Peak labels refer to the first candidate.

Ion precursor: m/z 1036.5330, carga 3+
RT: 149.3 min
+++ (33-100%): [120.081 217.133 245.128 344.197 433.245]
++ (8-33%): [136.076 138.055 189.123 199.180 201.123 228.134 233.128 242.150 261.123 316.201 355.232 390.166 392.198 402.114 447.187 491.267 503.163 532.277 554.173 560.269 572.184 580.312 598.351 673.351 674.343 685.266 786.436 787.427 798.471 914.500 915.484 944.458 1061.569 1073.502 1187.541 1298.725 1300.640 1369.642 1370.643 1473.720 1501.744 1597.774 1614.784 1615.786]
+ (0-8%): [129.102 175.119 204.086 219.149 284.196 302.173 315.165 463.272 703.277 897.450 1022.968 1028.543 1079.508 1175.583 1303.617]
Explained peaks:
  189.123 y(2) +VA
  433.245 y(4) +PF
  580.312 y(5) +F
  402.114 b(3) +[+27.9949]-EED
  503.163 b(4) +T
  703.277 b(6) +SL
  944.458 b(8) +KL
  1073.502 b(9) +E
  1187.541 b(10) +N
  1614.784 b(14)
  572.184 b(5)-H2O
  685.266 b(6)-H2O
  1369.642 b(12)-H2O
  284.196 int(GLL)
  302.173 int(TSL)
  315.165 int(NLS)
  344.197 int(PFV)
  355.232 int(LLQ)
  390.166 int(PYE)
  392.198 int(FPF)
  447.187 int(PYEG)
  491.267 int(FPFV)
  560.269 int(PYEGL)
  673.351 int(PYEGLL)
  120.081 imm F
  136.076 imm Y
  1370.643 b(12)-H2O isotope
  1615.786 b(14) isotope
Candidates, best first:
- [+27.9949]-EEDTSLKLENLSLNPYEGLLLQFPFVA: 35%
Observed mass: 3106.577 Da

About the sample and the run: organism=Mus musculus. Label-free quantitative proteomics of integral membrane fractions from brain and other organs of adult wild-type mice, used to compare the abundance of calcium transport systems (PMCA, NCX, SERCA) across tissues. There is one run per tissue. Conditions of this sample: genotype: wild type; material: kidney; extract: integral membrane fraction (carbonate-extracted); time: adult. Cleaved with trypsin.